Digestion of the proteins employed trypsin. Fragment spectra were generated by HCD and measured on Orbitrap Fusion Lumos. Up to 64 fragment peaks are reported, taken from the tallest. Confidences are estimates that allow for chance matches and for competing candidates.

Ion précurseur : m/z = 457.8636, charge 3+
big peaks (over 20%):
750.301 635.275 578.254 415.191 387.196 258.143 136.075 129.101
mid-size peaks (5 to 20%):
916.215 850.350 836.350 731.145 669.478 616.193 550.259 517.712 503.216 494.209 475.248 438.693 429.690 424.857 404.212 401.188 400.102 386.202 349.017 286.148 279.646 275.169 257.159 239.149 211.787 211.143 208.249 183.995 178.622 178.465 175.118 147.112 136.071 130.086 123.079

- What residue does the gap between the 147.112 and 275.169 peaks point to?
  Spacing 128.057 -> glutamine (Q), residue mass 128.059.

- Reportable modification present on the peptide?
  Yes, this peptide has oxidation on M7.

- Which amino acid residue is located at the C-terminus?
  Lysine (K)

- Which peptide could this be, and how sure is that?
  REEYGDM[Oxidation]AEQK
Confidence: confident
Lower-ranked matches: -

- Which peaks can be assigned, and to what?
  129.101 (y1-H2O), 130.086 (y1-NH3), 136.075 (imm(Y)), 147.112 (y1), 257.159 (y2-H2O), 258.143 (y2-NH3), 275.169 (y2), 286.148 (b2), 386.202 (y3-H2O), 387.196 (a3), 404.212 (y3), 415.191 (b3), 475.248 (y4), 550.259 (a4), 578.254 (b4), 635.275 (b5), 750.301 (b6)

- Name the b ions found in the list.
  b2, b3, b4, b5 and b6.

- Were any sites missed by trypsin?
  No cut occurred after R1, so the count is 1.

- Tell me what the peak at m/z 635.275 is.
  m/z 635.275 = b5; the first 5 residues (REEYG), charge 1+.

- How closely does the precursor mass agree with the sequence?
  The expected m/z is 457.8664, making the error -6.0 ppm.